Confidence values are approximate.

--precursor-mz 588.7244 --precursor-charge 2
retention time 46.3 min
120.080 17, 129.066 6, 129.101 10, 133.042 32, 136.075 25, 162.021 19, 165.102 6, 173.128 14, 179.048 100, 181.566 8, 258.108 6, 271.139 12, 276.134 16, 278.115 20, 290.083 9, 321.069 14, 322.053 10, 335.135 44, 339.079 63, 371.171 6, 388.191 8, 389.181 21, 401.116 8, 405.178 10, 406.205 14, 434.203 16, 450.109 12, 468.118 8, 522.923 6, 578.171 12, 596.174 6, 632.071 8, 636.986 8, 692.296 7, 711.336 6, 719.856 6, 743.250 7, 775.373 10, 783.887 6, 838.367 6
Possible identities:
1. YNGVFQEC[Carbamidomethyl]C[Carbamidomethyl] - 0.99
PTMs: carbamidomethylation on C8 and carbamidomethylation on C9
Elemental formula: C49H69N13O17S2
Mass error: -2.8 ppm
Bond coverage: 7 of 8
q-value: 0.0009
From protein: Albumin (ALB, P02769)
Taxon: Bos taurus
Order taken from the database: Y1-N2
Peak identities: 179.048: y1 +C[Carbamidomethyl]; 339.079: y2 +C[Carbamidomethyl]; 468.118: y3 +E; 596.174: y4 +Q; 743.250: y5 +F; 278.115: b2 +YN; 335.135: b3 +G; 434.203: b4 +V; 838.367: b7 +FQE; 321.069: y2-H2O; 450.109: y3-H2O; 578.171: y4-H2O; 692.296: b6-NH3; 258.108: int. QE; 271.139: int. NGV; 276.134: int. FQ; 290.083: int. EC[Carbamidomethyl]; 405.178: int. FQE; 120.080: imm F; 133.042: imm C(cam); 136.075: imm Y

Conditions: Derived from Homo sapiens. Experimental condition: material: tear fluid; extract: endogenous peptides (10 kDa filtrate). There was no protease digestion in this experiment. MS instrument: Orbitrap Eclipse | fragmentation: HCD.